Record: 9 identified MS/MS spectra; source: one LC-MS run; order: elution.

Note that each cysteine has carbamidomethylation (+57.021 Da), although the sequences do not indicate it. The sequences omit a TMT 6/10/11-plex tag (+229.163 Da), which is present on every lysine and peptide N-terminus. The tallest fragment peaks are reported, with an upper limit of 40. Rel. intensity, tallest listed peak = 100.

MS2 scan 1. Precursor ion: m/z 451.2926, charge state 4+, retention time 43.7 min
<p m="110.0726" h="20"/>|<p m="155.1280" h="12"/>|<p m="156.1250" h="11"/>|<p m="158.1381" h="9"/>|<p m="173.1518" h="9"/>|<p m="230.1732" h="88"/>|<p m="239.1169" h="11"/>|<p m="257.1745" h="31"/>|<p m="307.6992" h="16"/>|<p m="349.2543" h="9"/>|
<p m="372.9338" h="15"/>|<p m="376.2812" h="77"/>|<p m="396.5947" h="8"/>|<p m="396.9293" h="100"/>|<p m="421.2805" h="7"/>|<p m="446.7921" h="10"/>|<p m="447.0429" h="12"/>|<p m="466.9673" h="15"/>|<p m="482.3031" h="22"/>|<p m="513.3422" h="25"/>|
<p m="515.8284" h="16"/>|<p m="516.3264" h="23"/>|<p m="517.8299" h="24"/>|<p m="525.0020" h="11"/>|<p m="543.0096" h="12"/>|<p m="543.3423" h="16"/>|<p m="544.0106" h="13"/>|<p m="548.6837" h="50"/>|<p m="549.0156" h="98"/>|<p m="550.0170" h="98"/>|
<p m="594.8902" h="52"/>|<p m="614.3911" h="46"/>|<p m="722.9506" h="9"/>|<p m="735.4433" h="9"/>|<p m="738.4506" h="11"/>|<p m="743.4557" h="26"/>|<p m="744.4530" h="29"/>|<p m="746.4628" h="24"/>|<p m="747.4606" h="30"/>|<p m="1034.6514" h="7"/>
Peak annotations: [(376.2812, "y1 +K"), (513.3422, "y2 +H"), (257.1745, "y2++"), (614.3911, "y3 +T"), (307.6992, "y3++"), (594.8902, "b4++"), (396.9293, "b4+++"), (446.7921, "precursor-H2O++++"), (447.0429, "precursor-NH3++++"), (110.0726, "immonium H"), (230.1732, "tag ion")]
First choice: KKEDTHK, probability 0.85
Mass error: +10.0 ppm
Bonds covered: 3 of 6
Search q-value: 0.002
Protein: Small ribosomal subunit protein uS7 (rpsG, B8G1W2)
Taxon: Desulfitobacterium hafniense
Order taken from the database: K1-D4

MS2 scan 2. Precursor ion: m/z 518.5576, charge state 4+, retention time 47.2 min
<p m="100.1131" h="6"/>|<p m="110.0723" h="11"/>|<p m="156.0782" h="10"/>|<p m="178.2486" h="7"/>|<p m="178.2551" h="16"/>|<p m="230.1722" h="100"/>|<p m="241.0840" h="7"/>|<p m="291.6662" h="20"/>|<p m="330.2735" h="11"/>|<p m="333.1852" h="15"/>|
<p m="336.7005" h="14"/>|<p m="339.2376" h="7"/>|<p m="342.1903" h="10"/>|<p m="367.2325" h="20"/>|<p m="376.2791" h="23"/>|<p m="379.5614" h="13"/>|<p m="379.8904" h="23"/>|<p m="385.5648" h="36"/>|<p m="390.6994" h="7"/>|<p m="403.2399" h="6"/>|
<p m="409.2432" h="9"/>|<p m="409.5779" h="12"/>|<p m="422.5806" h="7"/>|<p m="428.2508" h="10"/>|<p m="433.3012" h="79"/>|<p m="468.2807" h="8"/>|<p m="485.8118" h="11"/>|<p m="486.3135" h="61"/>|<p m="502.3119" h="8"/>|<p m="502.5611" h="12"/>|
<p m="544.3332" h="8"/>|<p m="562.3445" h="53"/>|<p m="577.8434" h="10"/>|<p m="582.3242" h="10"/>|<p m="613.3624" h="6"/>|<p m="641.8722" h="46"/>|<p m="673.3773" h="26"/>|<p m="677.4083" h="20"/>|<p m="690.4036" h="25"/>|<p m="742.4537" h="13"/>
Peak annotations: [(376.2791, "y1 +K"), (433.3012, "y2 +G"), (562.3445, "y3 +E"), (690.4036, "y4 +Q"), (367.2325, "b1 +H"), (468.2807, "b2 +T"), (582.3242, "b3 +N"), (291.6662, "b3++"), (342.1903, "b4++ +T"), (577.8434, "b6++ +NK"), (385.5648, "b6+++"), (613.3624, "b7++ +A"), (409.2432, "b7+++"), (641.8722, "b8++ +G"), (428.2508, "b8+++"), (544.3332, "y3-H2O"), (673.3773, "y4-NH3"), (336.7005, "y4-H2O++"), (333.1852, "b4-H2O++"), (390.6994, "b5-NH3++"), (339.2376, "a1"), (110.0723, "immonium H"), (230.1722, "tag ion"), (409.5779, "b7+++ isotope")]
First choice: HTNTNKAGVQEGK, probability 0.99
Mass error: +10.7 ppm
Bonds covered: 11 of 12
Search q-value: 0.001
Protein: CRISPR-associated protein TM1801 (Dhaf_2185, B8FSK8)
Taxon: Desulfitobacterium hafniense
Order taken from the database: N5-K6

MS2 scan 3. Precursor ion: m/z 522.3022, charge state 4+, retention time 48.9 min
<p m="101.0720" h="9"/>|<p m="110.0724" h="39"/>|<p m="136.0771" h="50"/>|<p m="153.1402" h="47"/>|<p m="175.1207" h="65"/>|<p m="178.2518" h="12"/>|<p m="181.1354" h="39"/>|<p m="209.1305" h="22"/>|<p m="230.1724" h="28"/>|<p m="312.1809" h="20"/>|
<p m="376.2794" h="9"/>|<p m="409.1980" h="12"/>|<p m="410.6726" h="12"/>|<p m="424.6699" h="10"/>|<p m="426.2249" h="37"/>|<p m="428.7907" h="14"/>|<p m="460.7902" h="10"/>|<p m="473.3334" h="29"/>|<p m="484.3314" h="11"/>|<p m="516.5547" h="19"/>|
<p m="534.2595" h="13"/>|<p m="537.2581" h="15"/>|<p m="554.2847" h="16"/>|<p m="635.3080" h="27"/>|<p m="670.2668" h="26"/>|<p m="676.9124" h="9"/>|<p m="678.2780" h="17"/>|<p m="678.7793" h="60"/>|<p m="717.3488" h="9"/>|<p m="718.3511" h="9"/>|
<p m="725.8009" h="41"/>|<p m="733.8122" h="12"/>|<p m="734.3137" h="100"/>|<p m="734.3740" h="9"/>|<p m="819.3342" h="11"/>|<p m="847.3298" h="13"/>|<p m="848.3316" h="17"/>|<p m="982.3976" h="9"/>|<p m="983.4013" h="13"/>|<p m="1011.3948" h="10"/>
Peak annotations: [(376.2794, "y1 +K"), (473.3334, "y2 +P"), (484.3314, "y4++ +HK"), (676.9124, "y7++ +QEQ"), (534.2595, "b3 +GSC"), (635.3080, "b4 +T"), (734.3740, "b5 +V"), (101.0720, "immonium Q"), (110.0724, "immonium H"), (230.1724, "tag ion")]
First choice: GSCTVQEQHKPK, probability 0.99
Mass error: +9.0 ppm
Bonds covered: 6 of 11
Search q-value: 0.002
Protein: Glycosyltransferase 2-like domain-containing protein (Dhaf_0542, B8FUW3)
Taxon: Desulfitobacterium hafniense
Order taken from the database: G1-C3, Q6-Q8, H9-K10

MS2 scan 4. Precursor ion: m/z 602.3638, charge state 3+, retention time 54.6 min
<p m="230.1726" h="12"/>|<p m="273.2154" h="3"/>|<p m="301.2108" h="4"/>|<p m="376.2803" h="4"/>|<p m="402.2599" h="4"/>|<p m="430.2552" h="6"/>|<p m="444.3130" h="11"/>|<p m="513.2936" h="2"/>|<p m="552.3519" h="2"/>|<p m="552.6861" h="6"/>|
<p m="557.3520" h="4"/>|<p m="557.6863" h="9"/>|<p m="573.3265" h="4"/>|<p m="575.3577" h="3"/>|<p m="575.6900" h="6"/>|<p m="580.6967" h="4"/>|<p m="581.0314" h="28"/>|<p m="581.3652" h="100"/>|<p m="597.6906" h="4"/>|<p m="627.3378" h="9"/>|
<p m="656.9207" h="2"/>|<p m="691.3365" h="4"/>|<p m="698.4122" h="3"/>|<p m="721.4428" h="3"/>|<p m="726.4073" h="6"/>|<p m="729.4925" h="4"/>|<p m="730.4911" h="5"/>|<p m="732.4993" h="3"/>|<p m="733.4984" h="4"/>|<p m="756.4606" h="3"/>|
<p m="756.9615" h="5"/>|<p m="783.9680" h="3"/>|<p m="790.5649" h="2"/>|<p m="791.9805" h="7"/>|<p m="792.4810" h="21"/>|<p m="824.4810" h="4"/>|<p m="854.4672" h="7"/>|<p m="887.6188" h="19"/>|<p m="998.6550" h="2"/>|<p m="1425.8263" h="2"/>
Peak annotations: [(376.2803, "y1 +K"), (790.5649, "y3 +GK"), (887.6188, "y4 +P"), (444.3130, "y4++"), (301.2108, "b1 +A"), (430.2552, "b2 +E"), (691.3365, "b4 +M[+15.9949]N"), (998.6550, "y5-NH3"), (513.2936, "b3-CH4SO"), (627.3378, "b4-CH4SO"), (726.4073, "b5-CH4SO"), (854.4672, "b6-CH4SO"), (273.2154, "a1"), (402.2599, "a2"), (581.0314, "precursor-CH4SO+++"), (230.1726, "tag ion")]
First choice: AEM[+15.9949]NVQPGKK, probability 0.99
Mass error: +11.6 ppm
Bonds covered: 6 of 9
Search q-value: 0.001
Protein: Valine--tRNA ligase (valS, B8FVG4)
Taxon: Desulfitobacterium hafniense
Order taken from the database: M3-N4, V5-Q6, G8-K9

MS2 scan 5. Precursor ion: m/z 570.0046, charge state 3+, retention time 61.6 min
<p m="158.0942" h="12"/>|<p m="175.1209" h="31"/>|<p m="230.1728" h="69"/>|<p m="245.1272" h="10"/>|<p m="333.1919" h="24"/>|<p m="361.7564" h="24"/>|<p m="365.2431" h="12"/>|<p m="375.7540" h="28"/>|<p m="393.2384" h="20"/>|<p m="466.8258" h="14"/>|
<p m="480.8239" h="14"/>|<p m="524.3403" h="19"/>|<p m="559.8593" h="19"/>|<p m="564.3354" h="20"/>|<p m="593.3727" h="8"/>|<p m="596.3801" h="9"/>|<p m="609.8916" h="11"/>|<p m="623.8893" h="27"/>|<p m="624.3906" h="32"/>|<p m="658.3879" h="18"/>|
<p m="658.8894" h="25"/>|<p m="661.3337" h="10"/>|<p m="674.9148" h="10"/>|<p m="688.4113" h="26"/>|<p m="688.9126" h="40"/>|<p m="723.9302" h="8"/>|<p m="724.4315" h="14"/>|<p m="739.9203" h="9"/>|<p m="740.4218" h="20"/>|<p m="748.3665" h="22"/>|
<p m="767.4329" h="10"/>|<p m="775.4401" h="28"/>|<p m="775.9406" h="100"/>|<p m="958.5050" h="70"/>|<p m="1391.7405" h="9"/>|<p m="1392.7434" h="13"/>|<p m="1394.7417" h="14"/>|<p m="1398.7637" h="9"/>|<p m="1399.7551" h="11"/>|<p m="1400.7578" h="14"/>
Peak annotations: [(175.1209, "y1 +R"), (333.1919, "y3 +AS"), (661.3337, "y6 +AQE"), (748.3665, "y7 +S"), (958.5050, "y9 +PL"), (658.3879, "y10++ +K"), (393.2384, "b1 +Y"), (375.7540, "b2++ +K"), (480.8239, "b4++ +PL"), (524.3403, "b5++ +S"), (559.8593, "b6++ +A"), (623.8893, "b7++ +Q"), (688.4113, "b8++ +E"), (723.9302, "b9++ +A"), (158.0942, "y1-NH3"), (245.1272, "y2-NH3"), (365.2431, "a1"), (230.1728, "tag ion"), (624.3906, "b7++ isotope"), (658.8894, "y10++ isotope"), (688.9126, "b8++ isotope")]
First choice: YKPLSAQEASR, probability 0.99
Mass error: +11.6 ppm
Bonds covered: 9 of 10
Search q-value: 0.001
Protein: CoA-substrate-specific enzyme activase (Dhaf_2933, B8FYN3)
Taxon: Desulfitobacterium hafniense
Order taken from the database: P3-L4

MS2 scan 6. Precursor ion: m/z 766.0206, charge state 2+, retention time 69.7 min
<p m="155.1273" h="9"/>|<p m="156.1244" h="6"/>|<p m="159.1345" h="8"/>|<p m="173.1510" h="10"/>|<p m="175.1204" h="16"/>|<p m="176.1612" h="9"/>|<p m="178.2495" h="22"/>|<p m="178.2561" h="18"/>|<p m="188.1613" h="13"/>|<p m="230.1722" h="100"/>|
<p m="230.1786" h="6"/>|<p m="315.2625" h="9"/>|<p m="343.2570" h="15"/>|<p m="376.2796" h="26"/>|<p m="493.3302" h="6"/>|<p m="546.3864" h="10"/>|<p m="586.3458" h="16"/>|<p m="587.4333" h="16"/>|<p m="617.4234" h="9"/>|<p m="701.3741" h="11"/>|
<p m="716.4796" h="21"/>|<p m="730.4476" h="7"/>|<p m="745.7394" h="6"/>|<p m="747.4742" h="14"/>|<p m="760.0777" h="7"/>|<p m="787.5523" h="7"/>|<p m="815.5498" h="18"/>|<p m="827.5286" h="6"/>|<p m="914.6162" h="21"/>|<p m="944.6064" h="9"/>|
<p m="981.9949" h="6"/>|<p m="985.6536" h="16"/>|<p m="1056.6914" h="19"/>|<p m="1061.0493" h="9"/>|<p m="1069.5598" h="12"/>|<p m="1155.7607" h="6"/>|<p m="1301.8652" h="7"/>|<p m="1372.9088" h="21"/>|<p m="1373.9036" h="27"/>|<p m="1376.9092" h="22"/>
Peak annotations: [(376.2796, "y1 +K"), (546.3864, "y3 +AV"), (617.4234, "y4 +A"), (944.6064, "y7 +EVV"), (587.4333, "b1 +K"), (716.4796, "b2 +E"), (815.5498, "b3 +V"), (914.6162, "b4 +V"), (985.6536, "b5 +A"), (493.3302, "b5++"), (1056.6914, "b6 +A"), (1155.7607, "b7 +V"), (787.5523, "a3"), (230.1722, "tag ion")]
First choice: KEVVAAVK, probability 0.99
Mass error: +10.0 ppm
Bonds covered: 7 of 7
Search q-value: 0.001
Protein: Transketolase central region (Dhaf_4744, B8FYY7)
Taxon: Desulfitobacterium hafniense
Order taken from the database: none

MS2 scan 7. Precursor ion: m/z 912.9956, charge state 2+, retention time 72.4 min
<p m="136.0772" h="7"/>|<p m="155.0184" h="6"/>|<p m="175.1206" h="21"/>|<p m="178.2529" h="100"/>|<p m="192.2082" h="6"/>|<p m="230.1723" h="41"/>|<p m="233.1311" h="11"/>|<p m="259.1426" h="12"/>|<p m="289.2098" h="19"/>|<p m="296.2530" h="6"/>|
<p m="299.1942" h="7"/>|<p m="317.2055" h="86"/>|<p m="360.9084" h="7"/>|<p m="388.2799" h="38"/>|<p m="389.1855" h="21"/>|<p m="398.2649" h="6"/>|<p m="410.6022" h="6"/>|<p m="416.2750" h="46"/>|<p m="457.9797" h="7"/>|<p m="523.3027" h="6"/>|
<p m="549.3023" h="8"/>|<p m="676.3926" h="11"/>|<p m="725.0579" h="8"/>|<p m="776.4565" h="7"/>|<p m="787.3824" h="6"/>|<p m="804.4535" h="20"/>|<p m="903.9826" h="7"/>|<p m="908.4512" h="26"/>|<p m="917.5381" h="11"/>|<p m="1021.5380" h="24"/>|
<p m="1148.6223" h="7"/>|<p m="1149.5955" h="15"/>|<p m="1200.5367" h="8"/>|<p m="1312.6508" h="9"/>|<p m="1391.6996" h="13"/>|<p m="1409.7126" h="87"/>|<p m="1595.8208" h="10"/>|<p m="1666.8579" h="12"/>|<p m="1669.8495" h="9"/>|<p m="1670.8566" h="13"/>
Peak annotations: [(175.1206, "y1 +R"), (549.3023, "y5"), (908.4512, "y9"), (1021.5380, "y10 +L"), (1149.5955, "y11 +Q"), (1312.6508, "y12 +Y"), (1409.7126, "y13 +P"), (317.2055, "b1 +S"), (416.2750, "b2 +V"), (676.3926, "b4 +PY"), (804.4535, "b5 +Q"), (917.5381, "b6 +L"), (1148.6223, "b9 +SSG"), (259.1426, "y2-NH3"), (1391.6996, "y13-H2O"), (398.2649, "b2-H2O"), (289.2098, "a1"), (388.2799, "a2"), (776.4565, "a5"), (903.9826, "precursor-H2O++"), (389.1855, "PYQ internal"), (136.0772, "immonium Y"), (230.1723, "tag ion")]
First choice: SVPYQLSSGQSSVTR, probability 0.99
Mass error: +10.2 ppm
Bonds covered: 9 of 14
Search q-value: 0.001
Protein: Putative cell wall binding repeat 2-containing protein (Dhaf_4483, B8FWI6)
Taxon: Desulfitobacterium hafniense
Order taken from the database: S7-G9, S11-T14

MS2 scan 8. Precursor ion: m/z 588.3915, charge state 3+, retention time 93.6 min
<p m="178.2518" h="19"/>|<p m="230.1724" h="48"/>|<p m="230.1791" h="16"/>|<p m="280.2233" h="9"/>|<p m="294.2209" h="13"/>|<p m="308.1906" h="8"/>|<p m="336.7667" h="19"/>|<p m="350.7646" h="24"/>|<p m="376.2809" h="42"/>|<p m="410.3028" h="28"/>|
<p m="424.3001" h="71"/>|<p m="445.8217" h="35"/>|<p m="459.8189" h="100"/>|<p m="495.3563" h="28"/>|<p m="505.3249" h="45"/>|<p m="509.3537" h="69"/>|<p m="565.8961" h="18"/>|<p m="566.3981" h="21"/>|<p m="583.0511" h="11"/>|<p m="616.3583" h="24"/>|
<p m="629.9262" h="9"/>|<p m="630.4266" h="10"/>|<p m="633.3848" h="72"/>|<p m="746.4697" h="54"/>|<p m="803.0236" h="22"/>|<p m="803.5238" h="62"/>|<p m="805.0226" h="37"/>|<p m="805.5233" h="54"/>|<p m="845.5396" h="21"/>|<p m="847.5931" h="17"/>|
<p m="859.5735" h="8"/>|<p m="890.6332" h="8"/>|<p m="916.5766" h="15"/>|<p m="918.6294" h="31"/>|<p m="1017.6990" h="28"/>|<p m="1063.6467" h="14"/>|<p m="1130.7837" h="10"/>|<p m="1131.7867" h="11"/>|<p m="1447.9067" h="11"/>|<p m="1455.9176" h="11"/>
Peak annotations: [(376.2809, "y1 +K"), (505.3249, "y2 +E"), (633.3848, "y3 +Q"), (746.4697, "y4 +I"), (845.5396, "y5 +V"), (916.5766, "y6 +A"), (1063.6467, "y7 +F"), (294.2209, "b1++ +K"), (350.7646, "b2++ +L"), (847.5931, "b3 +F"), (424.3001, "b3++"), (918.6294, "b4 +A"), (459.8189, "b4++"), (1017.6990, "b5 +V"), (509.3537, "b5++"), (1130.7837, "b6 +I"), (565.8961, "b6++"), (629.9262, "b7++ +Q"), (616.3583, "y3-NH3"), (308.1906, "y3-H2O++"), (890.6332, "a4"), (230.1724, "tag ion"), (566.3981, "b6++ isotope"), (630.4266, "b7++ isotope"), (1131.7867, "b6 isotope")]
First choice: KLFAVIQEK, probability 0.99
Mass error: +11.4 ppm
Bonds covered: 8 of 8
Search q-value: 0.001
Protein: Carbon monoxide dehydrogenase (Dhaf_3792, B8FRP8)
Taxon: Desulfitobacterium hafniense
Order taken from the database: none

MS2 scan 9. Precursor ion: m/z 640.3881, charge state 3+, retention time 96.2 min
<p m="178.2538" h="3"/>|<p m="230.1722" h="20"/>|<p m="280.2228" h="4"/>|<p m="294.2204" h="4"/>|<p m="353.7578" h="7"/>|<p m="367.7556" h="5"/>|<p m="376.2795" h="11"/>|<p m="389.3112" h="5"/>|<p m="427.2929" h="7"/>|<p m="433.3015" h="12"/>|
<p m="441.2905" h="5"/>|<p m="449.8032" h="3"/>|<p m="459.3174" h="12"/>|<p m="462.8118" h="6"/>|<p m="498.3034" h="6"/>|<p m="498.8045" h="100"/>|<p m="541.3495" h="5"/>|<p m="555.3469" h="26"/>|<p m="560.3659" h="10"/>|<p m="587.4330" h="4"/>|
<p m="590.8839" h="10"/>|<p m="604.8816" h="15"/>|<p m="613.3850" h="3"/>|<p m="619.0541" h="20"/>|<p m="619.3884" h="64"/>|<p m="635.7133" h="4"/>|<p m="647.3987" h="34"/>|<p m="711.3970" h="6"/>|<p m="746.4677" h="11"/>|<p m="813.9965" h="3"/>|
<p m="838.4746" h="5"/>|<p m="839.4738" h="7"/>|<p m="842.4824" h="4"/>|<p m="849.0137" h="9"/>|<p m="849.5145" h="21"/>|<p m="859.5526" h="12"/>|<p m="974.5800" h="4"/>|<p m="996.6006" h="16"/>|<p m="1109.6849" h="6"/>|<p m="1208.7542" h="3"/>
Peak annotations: [(376.2795, "y1 +K"), (711.3970, "y4 +STM[+15.9949]"), (587.4330, "b1 +K"), (294.2204, "b1++"), (367.7556, "b2++ +F"), (441.2905, "b3++ +F"), (996.6006, "b4 +D"), (498.8045, "b4++"), (1109.6849, "b5 +L"), (555.3469, "b5++"), (1208.7542, "b6 +V"), (604.8816, "b6++"), (459.3174, "y2-CH4SO"), (560.3659, "y3-CH4SO"), (647.3987, "y4-CH4SO"), (746.4677, "y5-CH4SO"), (859.5526, "y6-CH4SO"), (974.5800, "y7-CH4SO"), (619.0541, "precursor-CH4SO+++"), (230.1722, "tag ion")]
First choice: KFFDLVSTM[+15.9949]K, probability 0.99
Mass error: +11.4 ppm
Bonds covered: 7 of 9
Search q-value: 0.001
Protein: Aminotransferase (Dhaf_2403, B8FTJ7)
Taxon: Desulfitobacterium hafniense
Order taken from the database: S7-M9

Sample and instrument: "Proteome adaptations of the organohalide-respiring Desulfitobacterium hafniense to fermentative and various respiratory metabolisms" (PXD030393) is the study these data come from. Source species: Desulfitobacterium hafniense DCB-2. Sample conditions: strain: DCB-2; material: cells; extract: OFF-Gel peptide fraction; fraction: 11. Proteolytic enzyme: trypsin. Fragmentation by HCD; spectra measured on Orbitrap Fusion Lumos.